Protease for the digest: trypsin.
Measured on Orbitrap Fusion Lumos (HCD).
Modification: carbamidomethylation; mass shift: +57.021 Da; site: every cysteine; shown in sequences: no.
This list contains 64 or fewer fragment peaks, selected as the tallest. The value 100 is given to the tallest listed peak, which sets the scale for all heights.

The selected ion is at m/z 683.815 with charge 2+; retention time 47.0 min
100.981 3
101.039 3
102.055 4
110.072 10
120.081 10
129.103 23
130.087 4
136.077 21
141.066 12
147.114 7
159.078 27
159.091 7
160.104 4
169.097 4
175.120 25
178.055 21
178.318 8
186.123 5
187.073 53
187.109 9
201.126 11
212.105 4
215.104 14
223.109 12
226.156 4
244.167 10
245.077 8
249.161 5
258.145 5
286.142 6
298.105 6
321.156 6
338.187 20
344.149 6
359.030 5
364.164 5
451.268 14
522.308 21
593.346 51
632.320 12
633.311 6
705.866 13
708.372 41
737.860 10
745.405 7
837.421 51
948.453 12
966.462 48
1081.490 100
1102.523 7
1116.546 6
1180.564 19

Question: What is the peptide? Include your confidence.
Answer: GEVDEEDAALYR, 0.99

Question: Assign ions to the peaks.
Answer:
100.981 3 unknown
101.039 3 unknown
102.055 4 Imm-E
110.072 10 unknown
120.081 10 unknown
129.103 23 unknown
130.087 4 unknown
136.077 21 Imm-Y
141.066 12 unknown
147.114 7 unknown
159.078 27 a2
159.091 7 unknown
160.104 4 unknown
169.097 4 unknown
175.120 25 y1
178.055 21 unknown
178.318 8 unknown
186.123 5 unknown
187.073 53 b2
187.109 9 internal VD-28
201.126 11 unknown
212.105 4 unknown
215.104 14 internal VD
223.109 12 unknown
226.156 4 unknown
244.167 10 unknown
245.077 8 internal DE
249.161 5 unknown
258.145 5 a3
286.142 6 b3
298.105 6 unknown
321.156 6 y2-17
338.187 20 y2
344.149 6 internal EVD
359.030 5 unknown
364.164 5 unknown
451.268 14 y3
522.308 21 y4
593.346 51 y5
632.320 12 unknown
633.311 6 unknown
705.866 13 unknown
708.372 41 y6
737.860 10 unknown
745.405 7 unknown
837.421 51 y7
948.453 12 y8-18
966.462 48 y8
1081.490 100 y9
1102.523 7 unknown
1116.546 6 unknown
1180.564 19 y10

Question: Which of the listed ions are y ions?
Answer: y1, y2, y3, y4, y5, y6, y7, y8, y9 and y10.

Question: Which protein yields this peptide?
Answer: Chaperone Ric-8A (RIC8A, Q9NPQ8), residues 238 to 249.

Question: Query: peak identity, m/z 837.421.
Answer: That's y7 at m/z 837.421, in other words the last 7 residues (EDAALYR), charge 1+.

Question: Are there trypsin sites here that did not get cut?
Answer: Missed cleavages: none.